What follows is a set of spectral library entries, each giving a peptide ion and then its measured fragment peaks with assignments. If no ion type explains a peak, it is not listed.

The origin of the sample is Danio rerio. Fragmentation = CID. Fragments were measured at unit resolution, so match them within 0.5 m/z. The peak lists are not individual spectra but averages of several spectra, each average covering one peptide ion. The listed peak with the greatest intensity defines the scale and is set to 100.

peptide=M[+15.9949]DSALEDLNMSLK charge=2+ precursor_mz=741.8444
332.00 10 b3-H2O
347.20 24 y3
478.20 20 y4
516.20 12 b5-H2O
534.20 18 b5
592.40 37 y5
645.20 9 b6-H2O
663.20 14 b6
705.40 28 y6
732.80 74 p-H2O^2
820.40 77 y7
821.40 25 y7+i
891.40 16 b8
949.40 100 y8
950.40 57 y8+i
1062.60 71 y9
1063.60 23 y9+i
1119.40 15 b10-NH3
1133.60 26 y10
1134.60 14 y10+i
1202.60 12 y11-H2O
1220.60 11 y11
1318.60 13 y12-NH3 or b12-H2O
P(correct): 99%

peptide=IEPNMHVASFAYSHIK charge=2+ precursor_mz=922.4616
484.00 8 y4
647.20 7 y5
718.20 9 y6
722.00 7 b6
793.20 16 a7 or b14^2
801.20 100 y14^2
821.20 14 b7
822.20 8 b7+i
849.60 12 b15^2
865.20 8 y7
892.40 8 b8
913.20 19 p-H2O^2
952.40 9 y8
1023.40 31 y9
1024.40 16 y9+i
1122.60 12 y10
1123.40 9 y10+i
1259.60 11 y11
1260.60 8 y11+i
P(correct): 99%